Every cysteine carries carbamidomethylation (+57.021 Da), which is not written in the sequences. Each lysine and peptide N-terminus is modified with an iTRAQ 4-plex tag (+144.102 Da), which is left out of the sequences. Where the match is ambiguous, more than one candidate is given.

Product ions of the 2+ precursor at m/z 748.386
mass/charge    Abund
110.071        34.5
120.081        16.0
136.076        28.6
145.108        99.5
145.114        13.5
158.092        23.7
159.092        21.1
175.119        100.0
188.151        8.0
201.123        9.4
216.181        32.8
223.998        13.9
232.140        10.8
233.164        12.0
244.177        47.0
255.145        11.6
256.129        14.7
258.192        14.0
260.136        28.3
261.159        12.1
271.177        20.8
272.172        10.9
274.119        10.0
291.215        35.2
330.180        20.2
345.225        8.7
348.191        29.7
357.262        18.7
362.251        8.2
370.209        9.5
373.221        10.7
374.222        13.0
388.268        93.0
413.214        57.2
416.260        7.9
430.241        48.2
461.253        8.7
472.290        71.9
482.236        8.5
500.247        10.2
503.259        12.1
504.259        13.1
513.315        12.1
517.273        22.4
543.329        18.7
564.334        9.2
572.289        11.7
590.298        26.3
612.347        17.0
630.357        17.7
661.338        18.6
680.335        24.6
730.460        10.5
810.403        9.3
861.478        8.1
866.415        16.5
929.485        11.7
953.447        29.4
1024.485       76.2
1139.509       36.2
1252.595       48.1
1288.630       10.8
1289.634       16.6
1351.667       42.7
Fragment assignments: imm(Y) at 136.076; whole tag at 145.108; y1-17 at 158.092; imm(W) at 159.092; y1 at 175.119; a1 at 216.181; b1 at 244.177; PGT internal at 256.129; SW internal at 274.119; b2 at 357.262; y4-17 at 413.214; y4 at 430.241; b3 at 472.290; y5-17 at 500.247; y5 at 517.273; b4 at 543.329; b5-18 at 612.347; b5 at 630.357; y6 at 680.335; y7 at 866.415; y8 at 953.447; y9 at 1024.485; y10 at 1139.509; y11 at 1252.595
Match: VLDASWYSPGTR
How sure: near certain
Modifications: only the fixed ones; Monoisotopic mass: 1494.7589 Da; Share of listed intensity explained: 57%; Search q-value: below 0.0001; Protein's organism: Mus musculus

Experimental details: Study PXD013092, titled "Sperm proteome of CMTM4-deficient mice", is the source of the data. Sampled organism(s): Mus musculus. Experimental condition: material: sperm; itraq mix: Cmtm4 knockout and wild type. enzyme=trypsin. The mass spectrometer used for acquisition was Q Exactive.